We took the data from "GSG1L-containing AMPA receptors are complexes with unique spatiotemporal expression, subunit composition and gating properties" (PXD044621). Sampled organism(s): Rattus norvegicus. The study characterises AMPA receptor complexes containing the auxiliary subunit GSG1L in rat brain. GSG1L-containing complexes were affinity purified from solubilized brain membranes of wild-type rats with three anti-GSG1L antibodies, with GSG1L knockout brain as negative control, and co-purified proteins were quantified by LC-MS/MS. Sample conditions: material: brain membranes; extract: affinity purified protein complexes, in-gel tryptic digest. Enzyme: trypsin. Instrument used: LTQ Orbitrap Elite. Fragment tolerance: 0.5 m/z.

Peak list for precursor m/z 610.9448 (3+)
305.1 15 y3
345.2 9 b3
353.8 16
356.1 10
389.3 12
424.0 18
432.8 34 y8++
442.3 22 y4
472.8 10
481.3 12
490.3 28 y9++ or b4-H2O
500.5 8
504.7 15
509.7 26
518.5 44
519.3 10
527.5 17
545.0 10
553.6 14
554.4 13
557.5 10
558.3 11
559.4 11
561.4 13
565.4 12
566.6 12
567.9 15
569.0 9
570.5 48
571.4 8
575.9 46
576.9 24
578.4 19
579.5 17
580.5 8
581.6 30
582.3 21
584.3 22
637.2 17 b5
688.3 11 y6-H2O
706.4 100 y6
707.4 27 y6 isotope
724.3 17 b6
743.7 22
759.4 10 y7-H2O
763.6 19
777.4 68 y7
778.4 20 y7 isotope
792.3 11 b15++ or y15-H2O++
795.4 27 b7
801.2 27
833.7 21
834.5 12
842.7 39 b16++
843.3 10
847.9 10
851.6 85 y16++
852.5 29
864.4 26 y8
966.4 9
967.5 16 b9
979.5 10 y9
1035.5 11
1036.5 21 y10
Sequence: KTDYESAGN[Deamidated]SATYHGTK
Probability correct: 98%
Formula: C77H115N21O31
Monoisotopic mass: 1829.8068 Da
Intensity explained: 45%
Bonds covered: 12 of 16
Neutral mass: 1829.813 Da
Residues whose order the peaks leave open: T2-D3, Y4-E5, T12-Y13, G15-T16